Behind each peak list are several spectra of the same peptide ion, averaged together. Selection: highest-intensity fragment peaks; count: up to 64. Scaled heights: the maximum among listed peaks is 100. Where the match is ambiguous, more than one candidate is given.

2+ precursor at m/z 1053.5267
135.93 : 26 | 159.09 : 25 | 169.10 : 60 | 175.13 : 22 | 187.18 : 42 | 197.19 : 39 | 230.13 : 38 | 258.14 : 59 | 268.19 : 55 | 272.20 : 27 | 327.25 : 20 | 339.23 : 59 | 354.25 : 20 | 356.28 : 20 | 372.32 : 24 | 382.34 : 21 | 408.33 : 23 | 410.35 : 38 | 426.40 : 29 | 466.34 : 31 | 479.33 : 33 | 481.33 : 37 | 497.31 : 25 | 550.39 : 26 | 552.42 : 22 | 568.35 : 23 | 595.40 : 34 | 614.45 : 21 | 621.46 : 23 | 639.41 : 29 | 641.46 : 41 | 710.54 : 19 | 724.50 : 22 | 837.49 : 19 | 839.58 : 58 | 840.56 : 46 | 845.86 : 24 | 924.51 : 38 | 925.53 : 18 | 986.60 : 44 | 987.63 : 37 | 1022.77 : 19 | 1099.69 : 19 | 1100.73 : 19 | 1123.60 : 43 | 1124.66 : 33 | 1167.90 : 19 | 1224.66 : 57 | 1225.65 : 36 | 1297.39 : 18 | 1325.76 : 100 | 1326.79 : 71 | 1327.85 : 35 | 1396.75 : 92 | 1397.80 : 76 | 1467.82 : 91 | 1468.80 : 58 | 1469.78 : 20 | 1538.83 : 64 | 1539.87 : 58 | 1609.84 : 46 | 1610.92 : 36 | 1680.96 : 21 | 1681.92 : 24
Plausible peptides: {"SAAPVAAAAATTAQSLEESFGR": "99%"}
Mods: none | Molecular formula: C89H144N26O33 | Calculated monoisotopic mass: 2105.0389 Da | Intensity explained: 59% | Bonds covered: 17 of 21
What each peak is: 159.09 b(2)+ | 175.13 y(1)+ | 230.13 b(3)+ | 327.25 b(4)+ | 408.33 b(5)-H2O+ | 426.40 b(5)+ | 466.34 y(4)+ | 479.33 b(6)-H2O+ | 497.31 b(6)+ | 550.39 b(7)-H2O+ | 568.35 b(7)+ | 595.40 y(5)+ | 621.46 b(8)-H2O+ | 639.41 b(8)+ | 710.54 b(9)+ | 724.50 y(6)+ | 837.49 y(7)+ | 924.51 y(8)+ | 925.53 y(8)+ M+1 | 1123.60 y(10)+ | 1124.66 y(10)+ M+1 | 1224.66 y(11)+ | 1225.65 y(11)+ M+1 | 1325.76 y(12)+ | 1326.79 y(12)+ M+1 | 1396.75 y(13)+ | 1397.80 y(13)+ M+1 | 1467.82 y(14)+ | 1468.80 y(14)+ M+1 | 1538.83 y(15)+ | 1539.87 y(15)+ M+1 | 1609.84 y(16)+ | 1610.92 y(16)+ M+1 | 1680.96 y(17)+ | 1681.92 y(17)+ M+1

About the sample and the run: The sample originates from Zea mays. Fragment ions were generated by HCD. Fragments were measured at unit resolution, so match them within 0.5 m/z.